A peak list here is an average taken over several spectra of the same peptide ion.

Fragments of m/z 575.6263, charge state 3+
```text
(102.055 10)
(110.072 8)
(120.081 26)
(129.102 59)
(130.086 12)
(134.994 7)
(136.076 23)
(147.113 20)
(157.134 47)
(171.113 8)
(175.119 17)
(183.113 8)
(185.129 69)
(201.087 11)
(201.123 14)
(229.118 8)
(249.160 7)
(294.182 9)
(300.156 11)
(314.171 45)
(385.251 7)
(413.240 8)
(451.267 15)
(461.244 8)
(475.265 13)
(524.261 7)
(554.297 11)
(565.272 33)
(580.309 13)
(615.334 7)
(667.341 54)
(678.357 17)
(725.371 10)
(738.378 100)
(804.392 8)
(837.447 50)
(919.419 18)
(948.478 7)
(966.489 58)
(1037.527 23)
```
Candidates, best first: {"Q[Gln->pyro-Glu]RPAEIKDYSPYFK": 0.99}
Explained intensity: 34%; Residues the ladder does not order: Q1-E5, Y9-S10, P11-Y12
Fragment ions: imm. E at 102.06, imm. F at 120.08, y1-H2O at 129.10, y1-NH3 at 130.09, imm. Y at 136.08, y1 at 147.11, y2 at 294.18, internal-AEI at 314.17, b8++ at 461.24, y8++ at 524.26, y4 at 554.30, b5 at 565.27, b6 at 678.36, y6 at 804.39, y7 at 919.42

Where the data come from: The sample originates from Escherichia coli. Fragment ions were generated by HCD.